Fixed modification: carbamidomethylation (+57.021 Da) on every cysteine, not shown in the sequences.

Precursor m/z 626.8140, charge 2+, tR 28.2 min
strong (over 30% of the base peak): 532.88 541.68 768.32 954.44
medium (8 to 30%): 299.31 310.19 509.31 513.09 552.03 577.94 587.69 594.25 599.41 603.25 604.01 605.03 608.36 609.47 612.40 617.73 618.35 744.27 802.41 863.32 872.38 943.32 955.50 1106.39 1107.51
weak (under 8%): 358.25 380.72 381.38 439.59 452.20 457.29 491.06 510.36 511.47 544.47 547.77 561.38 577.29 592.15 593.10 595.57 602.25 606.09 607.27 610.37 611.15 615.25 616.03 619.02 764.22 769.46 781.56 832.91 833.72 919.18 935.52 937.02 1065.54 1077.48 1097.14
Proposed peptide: VAQWMQQAYK - 0.99
Mods: none | Intensity explained: 45% | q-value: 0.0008 | Order not fixed by the main ion series: M5-Q6
Labelled peaks:
* 310.19 = y2
* 509.31 = y4
* 768.32 = y6
* 954.44 = y7
* 541.68 = y8^2
* 577.29 = y9^2
* 299.31 = b3
* 744.27 = b6
* 872.38 = b7
* 943.32 = b8
* 1106.39 = b9
* 1065.54 = y8-17
* 457.29 = a4
* 617.73 = p-18^2
* 510.36 = y4 iso1
* 769.46 = y6 iso1
* 955.50 = y7 iso1
* 1107.51 = b9 iso1

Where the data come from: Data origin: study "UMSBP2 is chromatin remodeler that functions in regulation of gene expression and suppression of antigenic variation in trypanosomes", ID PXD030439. The sample originates from Trypanosoma brucei. Experimental condition: material: cell lysate; treatment: affinity pull-down with TbUMSBP2 bait; extract: high-salt eluate, SDS-PAGE gel band, tryptic digest. Proteins were digested with trypsin. The measurements used LTQ Orbitrap as the mass spectrometer and CID for fragmentation. MS2 resolution: low (0.5 m/z tolerance).